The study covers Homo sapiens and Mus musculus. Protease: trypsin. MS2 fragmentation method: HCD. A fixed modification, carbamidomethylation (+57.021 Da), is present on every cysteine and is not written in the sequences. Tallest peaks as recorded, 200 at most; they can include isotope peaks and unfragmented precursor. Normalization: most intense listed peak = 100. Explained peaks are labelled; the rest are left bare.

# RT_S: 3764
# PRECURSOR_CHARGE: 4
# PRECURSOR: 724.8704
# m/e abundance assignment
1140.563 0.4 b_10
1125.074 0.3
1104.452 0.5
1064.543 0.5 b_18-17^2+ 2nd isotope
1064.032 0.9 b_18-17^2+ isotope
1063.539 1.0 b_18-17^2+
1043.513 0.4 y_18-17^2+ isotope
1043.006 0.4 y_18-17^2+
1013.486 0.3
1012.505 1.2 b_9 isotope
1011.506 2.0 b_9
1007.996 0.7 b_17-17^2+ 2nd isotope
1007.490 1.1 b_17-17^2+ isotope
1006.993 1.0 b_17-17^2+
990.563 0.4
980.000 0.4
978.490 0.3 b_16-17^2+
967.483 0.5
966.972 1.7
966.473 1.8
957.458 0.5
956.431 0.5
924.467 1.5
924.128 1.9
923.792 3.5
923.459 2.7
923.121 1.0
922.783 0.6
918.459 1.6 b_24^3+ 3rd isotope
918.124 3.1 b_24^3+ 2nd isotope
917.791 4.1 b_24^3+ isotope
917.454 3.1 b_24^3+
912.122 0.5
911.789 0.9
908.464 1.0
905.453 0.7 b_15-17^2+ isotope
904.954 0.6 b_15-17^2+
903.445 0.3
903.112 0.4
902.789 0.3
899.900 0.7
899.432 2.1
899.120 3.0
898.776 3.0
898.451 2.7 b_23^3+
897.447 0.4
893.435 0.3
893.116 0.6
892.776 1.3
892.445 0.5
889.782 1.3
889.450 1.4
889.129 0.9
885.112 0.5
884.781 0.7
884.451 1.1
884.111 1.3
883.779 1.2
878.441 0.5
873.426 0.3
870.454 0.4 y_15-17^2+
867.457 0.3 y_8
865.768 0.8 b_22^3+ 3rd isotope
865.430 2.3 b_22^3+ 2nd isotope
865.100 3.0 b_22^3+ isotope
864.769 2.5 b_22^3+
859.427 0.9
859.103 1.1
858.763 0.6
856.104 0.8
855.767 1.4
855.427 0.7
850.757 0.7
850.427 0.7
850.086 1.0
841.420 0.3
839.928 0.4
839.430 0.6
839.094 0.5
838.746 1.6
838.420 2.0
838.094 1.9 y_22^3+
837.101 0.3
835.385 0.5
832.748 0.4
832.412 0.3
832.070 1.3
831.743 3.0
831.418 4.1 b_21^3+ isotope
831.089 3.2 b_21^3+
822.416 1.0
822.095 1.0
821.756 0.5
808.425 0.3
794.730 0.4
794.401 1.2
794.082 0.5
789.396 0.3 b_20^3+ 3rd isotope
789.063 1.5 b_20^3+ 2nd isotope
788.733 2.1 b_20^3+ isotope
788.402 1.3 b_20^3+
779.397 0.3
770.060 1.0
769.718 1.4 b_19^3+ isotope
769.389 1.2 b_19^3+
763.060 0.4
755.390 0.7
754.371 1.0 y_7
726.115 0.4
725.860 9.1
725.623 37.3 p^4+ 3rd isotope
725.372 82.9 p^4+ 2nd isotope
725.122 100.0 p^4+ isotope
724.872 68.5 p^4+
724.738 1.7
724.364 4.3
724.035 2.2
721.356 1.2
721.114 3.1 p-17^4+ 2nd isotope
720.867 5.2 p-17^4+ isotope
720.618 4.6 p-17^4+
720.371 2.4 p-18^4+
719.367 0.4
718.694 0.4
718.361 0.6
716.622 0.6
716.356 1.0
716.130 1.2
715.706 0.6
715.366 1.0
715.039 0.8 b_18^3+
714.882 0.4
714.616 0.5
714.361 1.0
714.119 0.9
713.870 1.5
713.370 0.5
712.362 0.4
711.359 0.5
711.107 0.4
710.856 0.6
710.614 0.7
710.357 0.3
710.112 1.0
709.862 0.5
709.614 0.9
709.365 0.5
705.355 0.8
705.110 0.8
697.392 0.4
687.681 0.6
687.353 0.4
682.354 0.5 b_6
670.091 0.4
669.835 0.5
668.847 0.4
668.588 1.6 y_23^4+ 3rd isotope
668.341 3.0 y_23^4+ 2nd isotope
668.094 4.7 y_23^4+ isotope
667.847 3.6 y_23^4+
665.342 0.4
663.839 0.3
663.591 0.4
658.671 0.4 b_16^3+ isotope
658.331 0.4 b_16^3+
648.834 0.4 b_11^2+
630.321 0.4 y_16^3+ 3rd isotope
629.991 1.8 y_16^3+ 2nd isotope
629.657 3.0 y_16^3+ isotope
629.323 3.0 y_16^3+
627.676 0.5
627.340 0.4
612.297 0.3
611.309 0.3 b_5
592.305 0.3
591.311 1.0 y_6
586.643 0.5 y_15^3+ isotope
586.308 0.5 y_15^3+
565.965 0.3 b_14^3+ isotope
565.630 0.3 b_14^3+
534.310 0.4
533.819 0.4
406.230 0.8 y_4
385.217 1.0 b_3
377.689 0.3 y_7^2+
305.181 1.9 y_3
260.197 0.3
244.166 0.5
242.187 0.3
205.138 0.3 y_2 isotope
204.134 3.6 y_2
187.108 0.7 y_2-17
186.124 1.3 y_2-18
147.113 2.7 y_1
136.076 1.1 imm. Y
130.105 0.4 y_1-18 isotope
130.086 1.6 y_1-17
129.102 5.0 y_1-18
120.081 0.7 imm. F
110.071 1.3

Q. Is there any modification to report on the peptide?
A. None to report.

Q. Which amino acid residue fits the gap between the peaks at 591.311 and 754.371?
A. The step is 163.060; tyrosine (Y) has residue mass 163.063 and matches it.

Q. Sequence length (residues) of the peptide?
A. Its length is 25 residues.

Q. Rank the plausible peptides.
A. IDRPEAISEERLREMFGLYGQTTGK
Confidence: 0.98